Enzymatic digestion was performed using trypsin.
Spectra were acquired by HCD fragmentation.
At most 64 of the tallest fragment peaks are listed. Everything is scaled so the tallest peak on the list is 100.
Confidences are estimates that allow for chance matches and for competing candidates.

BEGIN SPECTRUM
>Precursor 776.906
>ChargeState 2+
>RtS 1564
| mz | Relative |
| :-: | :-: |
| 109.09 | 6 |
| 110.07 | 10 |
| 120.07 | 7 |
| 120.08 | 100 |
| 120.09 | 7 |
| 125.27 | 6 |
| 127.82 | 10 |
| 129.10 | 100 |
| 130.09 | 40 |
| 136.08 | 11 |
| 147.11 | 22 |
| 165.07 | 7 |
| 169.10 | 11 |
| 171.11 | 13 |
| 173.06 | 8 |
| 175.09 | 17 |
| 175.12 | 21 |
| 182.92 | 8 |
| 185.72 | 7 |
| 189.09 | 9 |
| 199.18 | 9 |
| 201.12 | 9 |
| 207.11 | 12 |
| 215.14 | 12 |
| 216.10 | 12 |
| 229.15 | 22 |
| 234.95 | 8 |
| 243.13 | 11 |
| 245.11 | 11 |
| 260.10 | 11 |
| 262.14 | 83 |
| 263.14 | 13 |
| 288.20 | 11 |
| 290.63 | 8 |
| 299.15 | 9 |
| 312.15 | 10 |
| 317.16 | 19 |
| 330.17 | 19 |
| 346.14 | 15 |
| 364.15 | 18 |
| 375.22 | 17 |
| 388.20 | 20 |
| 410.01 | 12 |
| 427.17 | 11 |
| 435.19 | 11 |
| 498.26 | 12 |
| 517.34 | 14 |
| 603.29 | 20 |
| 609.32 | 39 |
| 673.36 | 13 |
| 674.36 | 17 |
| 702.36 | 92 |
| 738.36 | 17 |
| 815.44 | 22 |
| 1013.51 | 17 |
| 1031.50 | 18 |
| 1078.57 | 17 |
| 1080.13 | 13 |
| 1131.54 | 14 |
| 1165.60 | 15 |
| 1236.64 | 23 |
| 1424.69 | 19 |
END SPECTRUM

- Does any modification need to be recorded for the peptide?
  No reportable modification.

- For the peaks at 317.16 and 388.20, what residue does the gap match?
  That is a gap of 71.04, so it matches alanine (A) (residue mass 71.04).

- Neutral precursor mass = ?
  That works out to 1551.797 Da: (m/z − 1.00728) × 2.

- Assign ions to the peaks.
  * 120.08 = imm F
* 129.10 = y1-H2O
* 702.36 = b8
* 262.14 = y2
* 130.09 = y1-NH3
* 609.32 = y5
* 1236.64 = y12
* 815.44 = b9
* 147.11 = y1
* 603.29 = b7
* 388.20 = b4
* 330.17 = int. IES
* 317.16 = b3
* 1424.69 = y14
* 1031.50 = b11
* 364.15 = int. ESF
* 1078.57 = y10
* 674.36 = a8
* 1013.51 = b11-H2O
* 738.36 = y6
* 375.22 = y3
* 346.14 = int. ESF-H2O
* 1165.60 = y11
* 171.11 = int. AV
* 215.14 = int. IE-CO
* 216.10 = int. ASG
* 169.10 = b2-NH3
* 245.11 = y2-NH3
* 260.10 = int. GMA
* 243.13 = int. IE
* 312.15 = int. IES-H2O
* 299.15 = b3-H2O

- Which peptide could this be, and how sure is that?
  KGMASGAVIESFLDK (confident)